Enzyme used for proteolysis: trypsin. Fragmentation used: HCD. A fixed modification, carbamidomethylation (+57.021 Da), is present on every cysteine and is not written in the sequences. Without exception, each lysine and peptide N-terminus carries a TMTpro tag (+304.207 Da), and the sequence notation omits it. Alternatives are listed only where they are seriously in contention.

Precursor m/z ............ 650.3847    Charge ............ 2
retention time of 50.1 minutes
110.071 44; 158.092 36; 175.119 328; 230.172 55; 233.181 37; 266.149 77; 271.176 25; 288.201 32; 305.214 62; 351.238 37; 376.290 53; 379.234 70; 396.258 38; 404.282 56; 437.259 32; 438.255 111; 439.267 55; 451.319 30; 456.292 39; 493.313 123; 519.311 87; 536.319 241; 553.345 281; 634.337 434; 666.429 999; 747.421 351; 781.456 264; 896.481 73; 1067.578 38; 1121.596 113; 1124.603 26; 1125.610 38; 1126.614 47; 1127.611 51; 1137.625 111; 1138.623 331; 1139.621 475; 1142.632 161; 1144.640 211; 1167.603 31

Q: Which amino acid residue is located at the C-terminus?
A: That is arginine (R).

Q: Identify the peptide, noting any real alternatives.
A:
- VDDLPPALR, 0.99

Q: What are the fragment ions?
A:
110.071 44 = ?; 158.092 36 = y1-NH3; 175.119 328 = y1; 230.172 55 = ?; 233.181 37 = ?; 266.149 77 = int. PPA; 271.176 25 = y2-NH3; 288.201 32 = y2; 305.214 62 = cleaved tag; 351.238 37 = ?; 376.290 53 = a1; 379.234 70 = int. LPPA; 396.258 38 = ?; 404.282 56 = b1; 437.259 32 = ?; 438.255 111 = ?; 439.267 55 = y4-NH3; 451.319 30 = ?; 456.292 39 = y4; 493.313 123 = ?; 519.311 87 = b2; 536.319 241 = y5-NH3; 553.345 281 = y5; 634.337 434 = b3; 666.429 999 = y6; 747.421 351 = b4; 781.456 264 = y7; 896.481 73 = y8; 1067.578 38 = ?; 1121.596 113 = ?; 1124.603 26 = ?; 1125.610 38 = ?; 1126.614 47 = ?; 1127.611 51 = ?; 1137.625 111 = ?; 1138.623 331 = ?; 1139.621 475 = ?; 1142.632 161 = ?; 1144.640 211 = ?; 1167.603 31 = ?